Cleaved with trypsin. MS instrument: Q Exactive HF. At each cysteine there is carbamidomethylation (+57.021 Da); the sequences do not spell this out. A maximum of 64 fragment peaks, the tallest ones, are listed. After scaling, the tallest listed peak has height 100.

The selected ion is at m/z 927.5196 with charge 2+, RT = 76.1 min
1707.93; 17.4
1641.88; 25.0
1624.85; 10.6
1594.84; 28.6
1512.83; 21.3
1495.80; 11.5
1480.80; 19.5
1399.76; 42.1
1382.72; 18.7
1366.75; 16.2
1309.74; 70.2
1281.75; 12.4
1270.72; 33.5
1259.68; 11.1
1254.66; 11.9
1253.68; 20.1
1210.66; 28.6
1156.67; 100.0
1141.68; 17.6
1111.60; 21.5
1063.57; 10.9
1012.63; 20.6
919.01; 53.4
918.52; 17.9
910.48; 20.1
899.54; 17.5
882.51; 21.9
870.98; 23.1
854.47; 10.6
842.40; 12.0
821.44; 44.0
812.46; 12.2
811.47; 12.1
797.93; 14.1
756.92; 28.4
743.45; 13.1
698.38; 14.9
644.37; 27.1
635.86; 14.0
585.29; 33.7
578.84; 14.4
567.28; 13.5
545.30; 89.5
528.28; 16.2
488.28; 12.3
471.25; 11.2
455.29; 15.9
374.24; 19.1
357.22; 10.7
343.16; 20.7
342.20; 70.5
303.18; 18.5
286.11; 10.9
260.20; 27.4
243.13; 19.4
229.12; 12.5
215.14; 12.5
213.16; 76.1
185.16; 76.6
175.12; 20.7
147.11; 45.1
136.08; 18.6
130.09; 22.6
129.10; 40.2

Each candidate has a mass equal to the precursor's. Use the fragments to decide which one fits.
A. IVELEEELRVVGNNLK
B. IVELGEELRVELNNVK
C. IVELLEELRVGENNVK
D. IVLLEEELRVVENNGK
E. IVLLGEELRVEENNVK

Answer A: IVELEEELRVVGNNLK. Matches (b and y ions) = 30 for A, 12 for B, 12 for C, 7 for D and 7 for E.

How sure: 0.99
Peak labels: y1 = 147.11 | y2 = 260.20 | y3 = 374.24 | y4 = 488.28 | y5 = 545.30 | y6 = 644.37 | y8 = 899.54 | y9 = 1012.63 | y10 = 1141.68 | y11 = 1270.72 | y11++ = 635.86 | y12 = 1399.76 | y13 = 1512.83 | y13++ = 756.92 | y14 = 1641.88 | y14++ = 821.44 | y15++ = 870.98 | b2 = 213.16 | b3 = 342.20 | b4 = 455.29 | b7 = 842.40 | b9 = 1111.60 | b10 = 1210.66 | b11 = 1309.74 | b12 = 1366.75 | b13 = 1480.80 | b14 = 1594.84 | b14++ = 797.93 | b15 = 1707.93 | b15++ = 854.47 | y1-H2O = 129.10 | y1-NH3 = 130.09 | y3-NH3 = 357.22 | y5-NH3 = 528.28 | y8-NH3 = 882.51 | y11-NH3 = 1253.68 | y12-NH3 = 1382.72 | y13-NH3 = 1495.80 | y14-NH3 = 1624.85 | a2 = 185.16 | parent-H2O++ = 918.52 | parent-NH3++ = 919.01 | int EL-CO = 215.14 | int VE = 229.12 | int EL = 243.13 | int GNN = 286.11 | int VELE = 471.25